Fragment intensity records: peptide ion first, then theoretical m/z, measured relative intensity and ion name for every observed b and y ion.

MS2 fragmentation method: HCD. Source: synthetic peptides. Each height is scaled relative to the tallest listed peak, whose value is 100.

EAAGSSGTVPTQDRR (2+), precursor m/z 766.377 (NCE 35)
175.119 (53) (y1)
201.087 (24) (b2)
331.220 (100) (y2)
436.241 (6) (y7 2+)
446.247 (6) (y3)
515.275 (12) (y9 2+)
558.791 (6) (y10 2+)
602.307 (6) (y11 2+)
630.818 (12) (y12 2+)
661.279 (6) (b8)
666.337 (24) (y13 2+)
701.855 (47) (y14 2+)
760.347 (12) (b9)
772.406 (24) (y6)
1357.634 (6) (b14)

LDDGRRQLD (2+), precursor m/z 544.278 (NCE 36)
134.045 (6) (y1)
229.118 (9) (b2)
247.129 (4) (y2)
344.145 (2) (b3)
357.188 (11) (b6 2+)
372.709 (100) (y6 2+)
421.217 (15) (b7 2+)
430.223 (83) (y7 2+)
477.759 (8) (b8 2+)
487.736 (7) (y8 2+)
531.289 (5) (y4)
713.369 (2) (b6)

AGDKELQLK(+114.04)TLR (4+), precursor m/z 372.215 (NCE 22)
129.066 (20) (b2)
175.119 (19) (y1)
288.203 (22) (y2)
316.198 (17) (y4 2+)
366.536 (7) (b9 3+)
372.188 (66) (b4)
372.224 (62) (y8 3+)
372.740 (87) (y5 2+)
389.251 (94) (y3)
436.769 (11) (y6 2+)
453.265 (100) (y10 3+)
472.272 (64) (y11 3+)
501.230 (17) (b5)
614.314 (31) (b6)
631.389 (23) (y4)
742.373 (13) (b7)
744.473 (18) (y5)

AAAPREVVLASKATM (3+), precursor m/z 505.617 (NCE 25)
143.081 (36) (b2)
150.058 (14) (y1)
214.119 (12) (b3)
251.106 (5) (y2)
298.661 (2) (b6 2+)
304.657 (7) (y6 2+)
322.143 (2) (y3)
348.195 (24) (b7 2+)
361.199 (27) (y7 2+)
397.730 (23) (b8 2+)
410.733 (5) (y8 2+)
450.238 (10) (y4)
454.272 (13) (b9 2+)
460.268 (2) (y9 2+)
489.790 (3) (b10 2+)
537.270 (56) (y5)
596.315 (7) (b6)
608.307 (100) (y6)
632.872 (3) (b13 2+)
651.366 (76) (y12 2+)
683.396 (9) (b14 2+)
686.884 (77) (y13 2+)
695.383 (64) (b7)
721.391 (60) (y7)
722.403 (32) (y14 2+)
794.452 (90) (b8)
820.460 (6) (y8)
907.536 (12) (b9)

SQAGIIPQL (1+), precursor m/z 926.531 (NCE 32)
216.098 (19) (b2)
260.160 (14) (y2)
287.135 (9) (b3)
344.156 (31) (b4)
357.213 (100) (y3)
457.241 (38) (b5)
470.297 (13) (y4)
570.325 (6) (b6)
795.436 (1) (b8)

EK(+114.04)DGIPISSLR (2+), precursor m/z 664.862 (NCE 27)
175.119 (2) (y1)
372.188 (6) (b2)
375.235 (2) (y3)
462.267 (8) (y4)
487.215 (3) (b3)
575.351 (2) (y5)
600.341 (2) (y10 2+)
657.320 (8) (b5)
672.404 (100) (y6)
785.488 (3) (y7)
842.509 (11) (y8)
957.536 (21) (y9)

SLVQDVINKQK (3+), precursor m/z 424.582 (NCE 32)
147.113 (28) (y1)
201.123 (100) (b2)
275.171 (26) (y2)
300.192 (9) (b3)
315.700 (11) (y5 2+)
365.235 (11) (y6 2+)
403.266 (30) (y3)
422.748 (14) (y7 2+)
428.250 (2) (b4)
486.777 (46) (y8 2+)
517.309 (74) (y4)
536.311 (60) (y9 2+)
543.277 (5) (b5)
592.854 (4) (y10 2+)
630.393 (64) (y5)
729.462 (35) (y6)
844.489 (96) (y7)
972.547 (10) (y8)

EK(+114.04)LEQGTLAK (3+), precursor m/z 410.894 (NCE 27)
147.113 (46) (y1)
218.150 (55) (y2)
331.234 (34) (y3)
372.188 (20) (b2)
430.248 (18) (y8 2+)
432.282 (14) (y4)
485.272 (20) (b3)
489.303 (100) (y5)
617.362 (32) (y6)
746.404 (18) (y7)

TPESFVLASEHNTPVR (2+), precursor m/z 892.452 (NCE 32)
175.119 (11) (y1)
199.108 (19) (b2)
328.150 (15) (b3)
371.240 (17) (y3)
415.182 (17) (b4)
472.288 (6) (y4)
562.251 (14) (b5)
586.331 (12) (y5)
611.831 (10) (y11 2+)
661.319 (9) (b6)
685.365 (5) (y12 2+)
723.390 (23) (y6)
728.881 (6) (y13 2+)
841.928 (14) (y15 2+)
852.432 (15) (y7)
939.464 (58) (y8)
1010.501 (93) (y9)
1123.585 (100) (y10)
1222.654 (59) (y11)
1369.722 (22) (y12)
1456.754 (20) (y13)
1585.797 (16) (y14)

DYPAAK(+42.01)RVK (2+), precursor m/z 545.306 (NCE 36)
147.113 (3) (y1)
279.098 (5) (b2)
322.216 (3) (y5 2+)
357.735 (6) (y6 2+)
376.150 (2) (b3)
402.282 (4) (y3)
406.261 (100) (y7 2+)
487.793 (4) (y8 2+)
572.388 (7) (y4)
643.425 (32) (y5)
714.462 (44) (y6)
811.515 (58) (y7)

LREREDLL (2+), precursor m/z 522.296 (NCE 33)
132.102 (30) (y1)
245.186 (3) (y2)
270.192 (3) (b2)
278.172 (2) (b4 2+)
342.693 (5) (b5 2+)
399.235 (2) (b3)
400.206 (100) (b6 2+)
456.749 (6) (b7 2+)
465.754 (78) (y7 2+)
645.357 (5) (y5)
774.399 (8) (y6)
930.500 (1) (y7)

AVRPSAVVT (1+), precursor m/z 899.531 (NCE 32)
171.113 (8) (b2)
327.214 (100) (b3)
511.299 (5) (b5)
573.324 (20) (y6)
582.336 (9) (b6)
681.404 (13) (b7)
780.473 (51) (b8)